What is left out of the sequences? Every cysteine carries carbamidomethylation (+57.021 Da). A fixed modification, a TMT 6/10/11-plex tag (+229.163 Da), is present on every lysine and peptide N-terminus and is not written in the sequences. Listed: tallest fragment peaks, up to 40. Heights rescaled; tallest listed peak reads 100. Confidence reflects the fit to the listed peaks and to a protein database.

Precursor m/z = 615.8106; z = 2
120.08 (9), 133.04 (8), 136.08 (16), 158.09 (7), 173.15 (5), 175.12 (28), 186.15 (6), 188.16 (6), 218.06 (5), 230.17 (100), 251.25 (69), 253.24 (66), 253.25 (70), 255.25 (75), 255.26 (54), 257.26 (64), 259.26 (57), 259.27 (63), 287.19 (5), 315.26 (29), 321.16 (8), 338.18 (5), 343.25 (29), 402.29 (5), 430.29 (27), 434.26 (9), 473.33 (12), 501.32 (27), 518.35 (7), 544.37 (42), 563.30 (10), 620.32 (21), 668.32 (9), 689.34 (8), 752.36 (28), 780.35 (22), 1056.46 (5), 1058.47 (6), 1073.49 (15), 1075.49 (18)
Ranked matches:
- GFEGCIYR (confidence 90%)
Modified residues: only the fixed ones; Elemental formula: C52[13C]4H84N13[15N]O15S; Calculated mass: 1229.6066 Da; Explained intensity: 27%; Cleavages seen: 7 of 7; From protein: Contactin associated protein-like 2 (MGAL_10B056265, A0A8B6CA87)
Fragment annotation:
F immonium: 120.08
C(cam) immonium: 133.04
Y immonium: 136.08
y1-NH3: 158.09
y1: 175.12
intact tag: 230.17
b1: 287.19
y2-NH3: 321.16
y2: 338.18
b2: 434.26
b3: 563.30
b4: 620.32
y5: 668.32
a5: 752.36
b5: 780.35

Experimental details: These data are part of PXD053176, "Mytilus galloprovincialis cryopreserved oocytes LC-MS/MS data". This sample is of Mytilus galloprovincialis origin. Digestion: trypsin. Recorded on LTQ Orbitrap Elite.